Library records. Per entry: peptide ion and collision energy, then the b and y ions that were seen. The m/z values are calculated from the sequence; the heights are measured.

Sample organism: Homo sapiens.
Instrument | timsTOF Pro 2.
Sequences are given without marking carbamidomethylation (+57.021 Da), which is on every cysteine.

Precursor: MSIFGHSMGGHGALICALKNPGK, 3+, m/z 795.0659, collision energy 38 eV
(301.187,89%) y3
(332.164,7%) b3
(415.230,44%) y4
(444.242,33%) y8²⁺
(479.232,36%) b4
(500.784,33%) y9²⁺
(536.254,16%) b5
(543.325,17%) y5
(571.747,7%) b11²⁺
(600.258,81%) b12²⁺
(621.355,16%) y12²⁺
(635.776,100%) b13²⁺
(656.409,37%) y6
(673.313,39%) b6
(689.885,51%) y13²⁺
(692.318,84%) b14²⁺
(718.396,34%) y14²⁺
(727.446,8%) y7
(748.860,33%) b15²⁺
(760.345,33%) b7
(812.427,52%) y16²⁺
(828.876,36%) b16²⁺
(855.943,32%) y17²⁺
(864.394,34%) b17²⁺
(887.477,61%) y8
(891.385,59%) b8
(920.936,31%) b18²⁺
(924.472,36%) y18²⁺
(948.407,7%) b9
(952.983,42%) y19²⁺
(984.984,8%) b19²⁺
(1000.561,36%) y9
(1005.428,42%) b10
(1026.517,63%) y20²⁺
(1042.005,39%) b20²⁺
(1083.059,8%) y21²⁺
(1113.645,7%) y10
(1119.042,16%) b22²⁺
(1126.575,36%) y22²⁺
(1142.487,15%) b11
(1184.682,50%) y11
(1241.703,10%) y12
(1270.546,7%) b13
(1492.805,8%) y15
(1496.714,19%) b15

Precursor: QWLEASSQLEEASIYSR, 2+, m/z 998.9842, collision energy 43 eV
(315.145,93%) b2
(428.229,46%) b3
(557.272,20%) b4
(802.373,43%) b7
(930.432,43%) b8
(1067.537,80%) y9
(1195.595,72%) y10
(1369.659,83%) y12
(1372.638,100%) b12
(1440.697,44%) y13

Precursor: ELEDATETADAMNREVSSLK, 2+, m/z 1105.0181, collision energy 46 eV
(260.197,22%) y2
(347.229,22%) y3
(434.261,71%) y4
(533.329,100%) y5
(788.331,22%) b7
(889.379,60%) b8
(1134.594,22%) y10
(1249.620,47%) y11

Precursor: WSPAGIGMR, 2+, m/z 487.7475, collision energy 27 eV
(363.181,63%) y3
(476.265,41%) y4
(533.286,79%) y5
(604.324,79%) y6
(701.376,100%) y7
(788.408,82%) y8

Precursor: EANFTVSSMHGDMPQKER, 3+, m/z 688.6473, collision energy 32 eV
(304.162,37%) y2
(315.130,24%) b3
(329.188,36%) y5²⁺
(432.257,13%) y3
(462.198,36%) b4
(549.261,49%) y9²⁺
(560.315,38%) y4
(614.782,36%) y10²⁺
(657.368,45%) y5
(658.298,42%) y11²⁺
(701.814,100%) y12²⁺
(751.348,57%) y13²⁺
(788.408,16%) y6
(801.872,54%) y14²⁺
(875.406,31%) y15²⁺
(903.435,18%) y7
(932.427,46%) y16²⁺
(960.457,14%) y8
(967.946,6%) y17²⁺
(1097.516,12%) y9
(1228.556,12%) y10
(1402.620,17%) y12

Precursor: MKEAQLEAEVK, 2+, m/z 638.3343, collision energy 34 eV
(246.181,33%) y2
(260.143,69%) b2
(389.185,66%) b3
(446.261,91%) y4
(460.222,44%) b4
(575.304,50%) y5
(588.281,39%) b5
(688.388,35%) y6
(701.365,8%) b6
(816.446,53%) y7
(830.408,28%) b7
(887.483,100%) y8
(901.445,24%) b8
(1016.526,45%) y9
(1030.487,44%) b9
(1129.556,21%) b10
(1144.621,16%) y10

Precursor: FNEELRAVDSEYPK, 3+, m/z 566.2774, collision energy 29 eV
(244.166,70%) y2
(262.119,93%) b2
(391.161,63%) b3
(407.229,56%) y3
(536.271,30%) y4
(537.764,15%) b9²⁺
(589.314,100%) y10²⁺
(623.304,42%) y5
(718.357,42%) y12²⁺
(738.330,22%) y6
(775.378,69%) y13²⁺
(775.860,93%) b13²⁺
(908.436,73%) y8
(1074.521,42%) b9

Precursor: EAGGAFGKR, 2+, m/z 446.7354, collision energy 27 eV
(303.214,12%) y2
(315.130,1%) b4
(360.235,81%) y3
(507.304,100%) y4
(533.235,3%) b6
(578.341,32%) y5
(635.362,33%) y6
(692.384,84%) y7
(718.352,1%) b8
(763.421,8%) y8

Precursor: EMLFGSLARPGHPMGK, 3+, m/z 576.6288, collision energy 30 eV
(261.090,19%) b2
(335.175,37%) y3
(432.228,100%) y4
(569.286,34%) y5
(575.811,9%) y11²⁺
(604.322,73%) y12²⁺
(677.856,70%) y13²⁺
(723.361,10%) y7
(734.398,44%) y14²⁺
(879.462,26%) y8
(950.499,34%) y9
(1063.583,9%) y10
(1207.636,28%) y12

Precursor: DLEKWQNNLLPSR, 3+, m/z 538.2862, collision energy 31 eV
(229.118,59%) b2
(262.151,67%) y2
(358.161,48%) b3
(359.204,92%) y3
(472.288,100%) y4
(486.256,14%) b4
(564.301,48%) y9²⁺
(585.372,98%) y5
(628.349,82%) y10²⁺
(672.335,35%) b5
(699.415,55%) y6
(800.394,33%) b6
(813.458,54%) y7
(914.437,34%) b7
(941.516,98%) y8
(1127.596,27%) y9

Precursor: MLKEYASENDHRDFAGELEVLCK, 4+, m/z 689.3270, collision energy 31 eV
(307.143,64%) y2
(381.215,29%) y6²⁺
(420.228,22%) y3
(502.269,65%) b4
(519.296,36%) y4
(648.339,100%) y5
(736.370,27%) b6
(761.423,10%) y6
(787.393,40%) y13²⁺
(795.354,82%) b13²⁺
(844.907,60%) y14²⁺
(868.888,61%) b14²⁺
(901.928,52%) y15²⁺
(904.407,33%) b15²⁺
(932.918,23%) b16²⁺
(947.487,40%) y8
(997.439,56%) b17²⁺
(1009.965,55%) y17²⁺
(1053.981,85%) b18²⁺
(1127.016,14%) y19²⁺
(1165.592,23%) y10
(1280.619,40%) y11

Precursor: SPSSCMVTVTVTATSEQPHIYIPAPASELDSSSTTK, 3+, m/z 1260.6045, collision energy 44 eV
(519.187,53%) b5
(610.304,57%) y6
(650.227,19%) b6
(749.296,100%) b7
(949.412,17%) b9
(1007.510,60%) y19²⁺
(1050.459,17%) b10
(1149.528,84%) b11
(1250.576,41%) b12
(1279.617,78%) b24²⁺
(1316.143,88%) y25²⁺
(1365.677,74%) y26²⁺
(1416.201,78%) y27²⁺
(1422.660,19%) b14
(1509.692,17%) b15
(1516.259,93%) y29²⁺
(1565.793,48%) y30²⁺

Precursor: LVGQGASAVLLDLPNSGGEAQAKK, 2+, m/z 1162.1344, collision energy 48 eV
(474.303,12%) y4
(545.341,51%) y5
(684.367,58%) b8
(783.436,29%) b9
(788.426,100%) y8
(1009.604,27%) b11
(1086.554,31%) y11
(1124.631,42%) b12
(1237.715,49%) b13
(1314.665,26%) y13
(1540.833,13%) y15